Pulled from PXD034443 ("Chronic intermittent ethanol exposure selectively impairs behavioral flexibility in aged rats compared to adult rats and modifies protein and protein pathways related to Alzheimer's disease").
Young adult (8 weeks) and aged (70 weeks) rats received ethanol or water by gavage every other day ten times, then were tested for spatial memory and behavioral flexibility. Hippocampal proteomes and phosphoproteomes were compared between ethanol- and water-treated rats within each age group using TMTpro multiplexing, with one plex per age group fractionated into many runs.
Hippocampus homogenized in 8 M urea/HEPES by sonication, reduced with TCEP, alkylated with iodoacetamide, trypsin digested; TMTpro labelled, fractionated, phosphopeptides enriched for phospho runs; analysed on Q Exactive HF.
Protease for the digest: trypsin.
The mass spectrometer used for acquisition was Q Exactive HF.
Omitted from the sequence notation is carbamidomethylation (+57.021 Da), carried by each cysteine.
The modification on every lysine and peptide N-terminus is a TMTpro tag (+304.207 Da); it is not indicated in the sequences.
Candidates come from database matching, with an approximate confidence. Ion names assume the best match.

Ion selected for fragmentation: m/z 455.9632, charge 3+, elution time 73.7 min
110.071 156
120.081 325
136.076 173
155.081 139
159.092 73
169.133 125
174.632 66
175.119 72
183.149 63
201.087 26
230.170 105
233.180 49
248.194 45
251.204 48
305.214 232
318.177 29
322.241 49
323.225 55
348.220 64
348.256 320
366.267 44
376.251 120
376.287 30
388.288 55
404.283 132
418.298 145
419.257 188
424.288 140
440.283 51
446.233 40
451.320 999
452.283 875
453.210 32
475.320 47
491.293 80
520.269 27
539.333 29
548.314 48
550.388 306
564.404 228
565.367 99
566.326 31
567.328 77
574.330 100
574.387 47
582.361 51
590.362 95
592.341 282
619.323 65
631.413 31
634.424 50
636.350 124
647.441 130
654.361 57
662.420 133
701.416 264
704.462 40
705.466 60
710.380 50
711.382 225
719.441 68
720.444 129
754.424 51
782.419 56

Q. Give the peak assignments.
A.
Imm-F: 120.08
tag ion: 305.21
a1: 424.29
y1: 451.32
b1: 452.28
y2: 550.39
a3: 634.42
y3: 647.44
b3: 662.42
y4: 704.46
b4: 719.44

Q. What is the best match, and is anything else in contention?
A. FPLGPVK
ID confidence: 95%